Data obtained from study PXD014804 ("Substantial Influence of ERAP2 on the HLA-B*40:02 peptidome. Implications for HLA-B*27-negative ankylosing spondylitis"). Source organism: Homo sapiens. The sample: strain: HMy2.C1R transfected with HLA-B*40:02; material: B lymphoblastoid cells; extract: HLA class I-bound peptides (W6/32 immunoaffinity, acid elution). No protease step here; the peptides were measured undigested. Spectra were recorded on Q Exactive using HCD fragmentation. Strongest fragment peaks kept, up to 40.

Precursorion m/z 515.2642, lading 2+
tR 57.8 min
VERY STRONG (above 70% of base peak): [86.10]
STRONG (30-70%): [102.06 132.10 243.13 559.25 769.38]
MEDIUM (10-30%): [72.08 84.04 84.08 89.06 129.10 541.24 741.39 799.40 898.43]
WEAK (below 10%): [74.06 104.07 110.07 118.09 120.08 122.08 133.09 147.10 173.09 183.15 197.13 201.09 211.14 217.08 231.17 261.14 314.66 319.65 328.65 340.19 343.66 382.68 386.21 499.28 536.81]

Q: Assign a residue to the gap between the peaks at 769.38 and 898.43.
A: It works out to 129.05, which fits glutamate (E) (residue mass 129.04).

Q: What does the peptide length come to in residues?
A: The peptide has 9 residues.

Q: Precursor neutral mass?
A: M = (m/z − 1.00728) × 2 = 1028.514 Da.

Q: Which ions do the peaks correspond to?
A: 132.10 = y1 +L, 261.14 = y2 +E, 559.25 = b5, 328.65 = b6++ +P, 769.38 = b7 +L, 898.43 = b8 +E, 243.13 = y2-H2O, 541.24 = b5-H2O, 319.65 = b6-H2O++, 741.39 = a7, 183.15 = PL-CO internal, 211.14 = PL internal, 340.19 = PLE internal, 84.04 = E-H2O immonium, 86.10 = L/I immonium, 102.06 = E immonium

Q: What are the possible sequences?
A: REEGSPLEL [99%]

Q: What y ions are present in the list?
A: y1 and y2.

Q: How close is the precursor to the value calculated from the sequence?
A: Calc. m/z 515.2642, error 0.0 ppm.

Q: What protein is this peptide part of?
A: Amino acid transporter heavy chain SLC3A2 (SLC3A2, P08195), residues 603 to 611.